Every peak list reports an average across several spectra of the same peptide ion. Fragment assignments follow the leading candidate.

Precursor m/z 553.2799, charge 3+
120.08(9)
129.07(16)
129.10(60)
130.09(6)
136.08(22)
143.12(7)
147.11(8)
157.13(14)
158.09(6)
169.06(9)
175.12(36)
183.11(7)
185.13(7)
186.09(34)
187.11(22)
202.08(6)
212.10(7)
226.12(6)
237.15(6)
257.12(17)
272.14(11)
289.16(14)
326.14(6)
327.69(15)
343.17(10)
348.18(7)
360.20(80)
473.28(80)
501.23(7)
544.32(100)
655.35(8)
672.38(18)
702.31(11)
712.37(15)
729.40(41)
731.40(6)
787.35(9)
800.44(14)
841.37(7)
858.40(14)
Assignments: int AG at 129.07, a1 at 129.10, int AI-CO at 157.13, y1-NH3 at 158.09, y1 at 175.12, int AI at 185.13, int GQ at 186.09, int NS at 202.08, y4 2+ at 237.15, int AGQ at 257.12, y2-NH3 at 272.14, y2 at 289.16, y3-NH3 at 343.17, y3 at 360.20, y4 at 473.28, y5 at 544.32, y6-NH3 at 655.35, y6 at 672.38, y7-NH3 at 712.37, y7 at 729.40, y8 at 800.44, b8-NH3 at 841.37, b8 at 858.40
Likeliest peptide: [+43.0058]-INSAKDDAAGQAIANR (confidence 98%)
Modifications: carbamylation on the N-terminus; Explained intensity: 79%; Protein's organism: Escherichia coli; Stretches of unproven order: I1-A8

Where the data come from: Sample species: Escherichia coli. Fragmentation method: HCD.